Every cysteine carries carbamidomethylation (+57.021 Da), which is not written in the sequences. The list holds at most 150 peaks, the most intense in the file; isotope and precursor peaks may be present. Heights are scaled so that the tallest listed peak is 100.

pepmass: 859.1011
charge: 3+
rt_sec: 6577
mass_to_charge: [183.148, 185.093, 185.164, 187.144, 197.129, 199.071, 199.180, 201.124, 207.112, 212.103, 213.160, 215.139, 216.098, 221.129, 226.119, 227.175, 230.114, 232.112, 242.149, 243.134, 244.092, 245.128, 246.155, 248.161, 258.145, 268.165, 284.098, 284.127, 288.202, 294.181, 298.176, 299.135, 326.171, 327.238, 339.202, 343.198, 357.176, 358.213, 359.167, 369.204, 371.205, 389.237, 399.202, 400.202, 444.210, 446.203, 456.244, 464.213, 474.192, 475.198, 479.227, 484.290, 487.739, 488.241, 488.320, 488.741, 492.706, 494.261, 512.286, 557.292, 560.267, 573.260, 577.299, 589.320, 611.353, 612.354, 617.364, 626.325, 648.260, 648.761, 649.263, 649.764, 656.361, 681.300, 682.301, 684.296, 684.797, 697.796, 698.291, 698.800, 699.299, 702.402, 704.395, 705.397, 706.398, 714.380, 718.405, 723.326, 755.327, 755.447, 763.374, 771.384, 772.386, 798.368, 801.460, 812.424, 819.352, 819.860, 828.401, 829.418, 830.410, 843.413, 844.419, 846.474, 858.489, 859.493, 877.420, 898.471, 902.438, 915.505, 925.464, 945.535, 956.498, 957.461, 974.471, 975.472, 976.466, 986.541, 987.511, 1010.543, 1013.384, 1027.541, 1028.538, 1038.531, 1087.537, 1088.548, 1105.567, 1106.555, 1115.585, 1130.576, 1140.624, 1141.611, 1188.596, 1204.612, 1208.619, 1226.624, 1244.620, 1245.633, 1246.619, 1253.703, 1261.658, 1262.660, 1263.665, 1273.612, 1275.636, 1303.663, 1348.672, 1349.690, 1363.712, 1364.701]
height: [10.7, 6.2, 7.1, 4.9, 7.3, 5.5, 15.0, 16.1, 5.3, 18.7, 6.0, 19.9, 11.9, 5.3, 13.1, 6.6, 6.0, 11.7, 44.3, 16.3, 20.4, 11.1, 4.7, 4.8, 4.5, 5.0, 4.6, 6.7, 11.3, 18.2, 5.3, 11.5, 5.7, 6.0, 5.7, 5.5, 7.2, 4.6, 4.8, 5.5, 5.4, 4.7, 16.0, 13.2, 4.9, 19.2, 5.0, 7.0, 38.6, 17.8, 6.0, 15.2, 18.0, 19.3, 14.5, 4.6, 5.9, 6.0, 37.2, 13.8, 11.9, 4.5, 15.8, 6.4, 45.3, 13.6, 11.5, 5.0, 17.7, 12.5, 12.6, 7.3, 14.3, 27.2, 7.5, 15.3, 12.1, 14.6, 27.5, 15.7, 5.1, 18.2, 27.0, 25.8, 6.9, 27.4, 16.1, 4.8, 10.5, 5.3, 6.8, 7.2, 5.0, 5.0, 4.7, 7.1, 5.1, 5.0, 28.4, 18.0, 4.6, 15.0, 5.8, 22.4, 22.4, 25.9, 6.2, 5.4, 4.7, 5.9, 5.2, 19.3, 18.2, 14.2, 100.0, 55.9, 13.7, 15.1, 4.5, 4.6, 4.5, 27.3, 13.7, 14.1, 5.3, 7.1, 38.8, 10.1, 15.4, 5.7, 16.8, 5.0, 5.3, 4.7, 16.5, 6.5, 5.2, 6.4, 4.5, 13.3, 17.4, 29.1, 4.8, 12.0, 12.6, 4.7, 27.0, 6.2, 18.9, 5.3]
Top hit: VPPPPQSVSMAEQLRGEPWFHGK selected as M+1
Estimated confidence: low, 40%
Precursor neutral mass: 2574.281 Da (M+1 peak)
Assignments: 197.129 b2+ | 294.181 b3+ | 479.227 y8++ | 557.292 y9++ | 771.384 y6+ | 772.386 y6+ M+1 | 829.418 b16-NH3++ | 843.413 y14++ | 957.461 y8+ | 1208.619 y10-H2O+ | 1226.624 y10+ | 1348.672 b13+

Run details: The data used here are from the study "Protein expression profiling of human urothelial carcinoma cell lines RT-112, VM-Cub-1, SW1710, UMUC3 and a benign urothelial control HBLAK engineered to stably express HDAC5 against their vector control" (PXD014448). Species sampled: Homo sapiens. Sample conditions: strain: VM-CUB-1; material: cultured cells; genotype: HDAC5 overexpression (lentiviral); health: urothelial carcinoma; medium: DMEM GlutaMAX with 10% fetal calf serum. Cleavage enzyme: trypsin. MS instrument: Q Exactive | fragmentation: HCD.